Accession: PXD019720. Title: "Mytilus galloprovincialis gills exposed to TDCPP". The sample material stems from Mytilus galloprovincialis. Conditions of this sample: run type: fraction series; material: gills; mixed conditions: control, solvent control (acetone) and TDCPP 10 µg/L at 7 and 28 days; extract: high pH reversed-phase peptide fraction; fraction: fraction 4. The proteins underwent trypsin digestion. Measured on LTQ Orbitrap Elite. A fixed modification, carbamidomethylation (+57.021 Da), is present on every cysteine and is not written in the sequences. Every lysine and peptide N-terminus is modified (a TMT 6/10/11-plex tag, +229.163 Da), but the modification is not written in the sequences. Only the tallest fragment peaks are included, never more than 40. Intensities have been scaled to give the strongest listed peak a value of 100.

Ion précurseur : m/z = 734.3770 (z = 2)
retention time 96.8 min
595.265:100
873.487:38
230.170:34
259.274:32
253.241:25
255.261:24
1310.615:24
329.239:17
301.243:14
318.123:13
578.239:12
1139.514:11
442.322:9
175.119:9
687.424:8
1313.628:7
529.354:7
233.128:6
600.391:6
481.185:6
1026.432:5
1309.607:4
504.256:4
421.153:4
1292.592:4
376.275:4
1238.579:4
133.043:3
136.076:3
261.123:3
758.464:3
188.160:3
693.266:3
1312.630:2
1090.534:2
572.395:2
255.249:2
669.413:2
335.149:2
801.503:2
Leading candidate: VLSASADPYCR (confidence 99%)
Error: +0.3 ppm
Bond coverage: 9 of 10
Source protein: Ciliary microtubule inner protein 2C (MGAL_10B076447, A0A8B6CXZ8)
Organism: Mytilus galloprovincialis
Order not shown by the fragments: P8-Y9
Peak annotations:
- imm C(cam), 133.043
- imm Y, 136.076
- y1, 175.119
- intact tag, 230.170
- int(PY-CO), 233.128
- int(PY), 261.123
- a1, 301.243
- y2-NH3, 318.123
- b1, 329.239
- y2, 335.149
- int(PYC), 421.153
- b2, 442.322
- y3-NH3, 481.185
- b3, 529.354
- a4, 572.395
- y4-NH3, 578.239
- y4, 595.265
- b4, 600.391
- b5-H2O, 669.413
- b5, 687.424
- y5-NH3, 693.266
- b6, 758.464
- b7, 873.487
- y9, 1026.432
- y10, 1139.514